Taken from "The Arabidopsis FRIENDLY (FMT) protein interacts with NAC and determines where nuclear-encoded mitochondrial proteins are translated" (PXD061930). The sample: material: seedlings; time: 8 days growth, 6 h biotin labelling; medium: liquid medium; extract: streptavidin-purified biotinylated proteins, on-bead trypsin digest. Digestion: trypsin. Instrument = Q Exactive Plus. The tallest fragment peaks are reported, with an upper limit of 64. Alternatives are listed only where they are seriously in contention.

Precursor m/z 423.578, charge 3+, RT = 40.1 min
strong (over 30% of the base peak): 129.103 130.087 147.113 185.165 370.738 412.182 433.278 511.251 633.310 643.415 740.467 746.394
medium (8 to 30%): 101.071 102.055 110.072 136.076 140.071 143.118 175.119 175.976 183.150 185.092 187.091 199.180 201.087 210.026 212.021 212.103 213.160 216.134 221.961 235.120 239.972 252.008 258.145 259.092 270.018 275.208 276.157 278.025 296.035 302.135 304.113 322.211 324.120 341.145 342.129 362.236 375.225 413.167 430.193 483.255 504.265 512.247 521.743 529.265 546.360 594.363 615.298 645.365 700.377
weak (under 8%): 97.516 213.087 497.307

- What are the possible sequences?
  QTEAVPPIASKK
Match probability: 0.99

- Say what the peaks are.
  101.07 → a1
102.06 → immonium E
129.10 → y1-H2O
130.09 → y1-NH3
147.11 → y1
212.10 → b2-H2O
213.09 → b2-NH3
275.21 → y2
302.14 → internal TEA
322.21 → y6++
341.15 → b3-H2O
342.13 → b3-NH3
362.24 → y3
370.74 → y7++
412.18 → b4-H2O
413.17 → b4-NH3
430.19 → b4
433.28 → y4
497.31 → internal PIASK
511.25 → b5-H2O
529.27 → b5
546.36 → y5
594.36 → internal PPIASK
643.42 → y6
740.47 → y7

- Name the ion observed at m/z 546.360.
  The peak at m/z 546.360 comes from y5, that is, the last 5 residues (IASKK), charge 1+.

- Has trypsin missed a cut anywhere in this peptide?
  The number of missed sites is 1: after K11.

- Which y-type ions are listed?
  y1, y2, y3, y4, y5, y6 and y7.